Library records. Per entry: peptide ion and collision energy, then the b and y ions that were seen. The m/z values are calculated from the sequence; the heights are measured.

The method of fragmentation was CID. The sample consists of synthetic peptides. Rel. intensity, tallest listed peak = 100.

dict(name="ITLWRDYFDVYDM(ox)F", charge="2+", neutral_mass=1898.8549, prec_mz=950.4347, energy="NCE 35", mass_to_charge=[313.1216,428.1486,591.2119,605.7982,655.3324,670.4035,690.2803,785.4304,786.8268,794.3776,805.3073,843.3689,867.8953,893.8927,1095.5621,1115.4391,1210.5891,1230.4659,1309.6576,1386.5671,1472.7208,1572.6464,1587.7478], I=[9,22,44,1,4,12,15,36,18,19,17,18,24,7,38,3,18,6,100,4,37,6,16], ann=["y2","y3","y4","b9++","b10++","b5","y5","b6","y11++","b12++","y6","y12++","b13++","y13++","b8","y8","b9","y9","b10","y10","b11","y11","b12"])

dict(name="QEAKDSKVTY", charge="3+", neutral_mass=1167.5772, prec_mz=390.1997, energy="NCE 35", mass_to_charge=[182.0812,229.1239,258.1085,283.1288,286.6374,299.1658,329.1456,330.1534,356.6792,382.1973,420.7267,443.7351,456.2453,457.2405,494.2589,510.2922,520.7666,572.2675,597.3243,659.2995,712.3512], I=[100,1,11,17,6,9,15,7,25,4,35,3,77,7,31,9,11,1,19,6,7], ann=["y1","b4++","b2","y2","b5++","y5++","b3","b6++","y6++","y3","y7++","b8++","y8++","b4","b9++","y4","y9++","b5","y5","b6","y6"])

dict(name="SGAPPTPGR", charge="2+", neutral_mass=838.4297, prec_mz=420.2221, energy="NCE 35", mass_to_charge=[145.0608,175.1190,216.0979,232.1404,264.1505,312.6768,313.1506,329.1932,348.1954,376.7061,410.2034,430.2408,511.2511,527.2936,608.3038,624.3464,665.3253,695.3835,752.4050], I=[1,1,3,1,1,100,100,3,6,1,1,1,2,4,1,7,1,1,1], ann=["b2","y1","b3","y2","y5++","y6++","b4","y3","y7++","y8++","b5","y4","b6","y5","b7","y6","b8","y7","y8"])

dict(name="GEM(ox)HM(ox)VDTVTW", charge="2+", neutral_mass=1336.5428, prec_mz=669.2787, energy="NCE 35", mass_to_charge=[205.0972,306.1448,334.1067,359.1384,405.2133,467.1757,471.1656,502.7289,506.2609,516.7099,567.2337,576.2466,618.2010,621.2878,640.7679,717.2695,720.3563,832.2964,867.3917,933.3441,1004.4506,1032.4125,1133.4602,1151.4860], I=[13,77,1,1,5,3,1,3,5,13,65,7,2,7,4,12,2,11,1,14,2,100,36,1], ann=["y1","y2","b3","b6++","y3","b8++","b4","y8++","y4","b9++","b10++","y9++","b5","y5","y10++","b6","y6","b7","y7","b8","y8","b9","b10","y9"])